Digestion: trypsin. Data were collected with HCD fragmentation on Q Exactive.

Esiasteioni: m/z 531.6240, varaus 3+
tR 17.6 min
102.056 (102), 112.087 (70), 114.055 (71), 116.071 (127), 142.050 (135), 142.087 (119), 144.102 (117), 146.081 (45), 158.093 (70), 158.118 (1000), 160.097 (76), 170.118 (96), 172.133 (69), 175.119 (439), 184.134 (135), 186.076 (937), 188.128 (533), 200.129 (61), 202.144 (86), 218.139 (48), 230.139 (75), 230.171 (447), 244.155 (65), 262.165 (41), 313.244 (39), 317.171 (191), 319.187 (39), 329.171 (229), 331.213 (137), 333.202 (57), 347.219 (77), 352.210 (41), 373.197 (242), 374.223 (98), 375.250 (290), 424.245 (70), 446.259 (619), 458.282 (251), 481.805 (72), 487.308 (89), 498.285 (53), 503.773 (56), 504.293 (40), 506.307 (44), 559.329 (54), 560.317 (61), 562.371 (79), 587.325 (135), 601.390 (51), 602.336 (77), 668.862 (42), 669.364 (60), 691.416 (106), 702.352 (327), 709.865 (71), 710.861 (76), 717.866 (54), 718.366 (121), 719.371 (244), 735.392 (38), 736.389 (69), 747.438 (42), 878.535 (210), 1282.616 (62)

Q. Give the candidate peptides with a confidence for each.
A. (tmt)-K(succ)EDTEK(tmt)ER, probable

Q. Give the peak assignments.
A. 102.056 = immonium E, 112.087 = immonium R-NH3, 158.093 = y1-NH3+, 175.119 = y1+, 230.171 = intact tag, 331.213 = y3++, 446.259 = y5++, 458.282 = b1+, 503.773 = y6++, 559.329 = a2+, 587.325 = b2+, 702.352 = b3+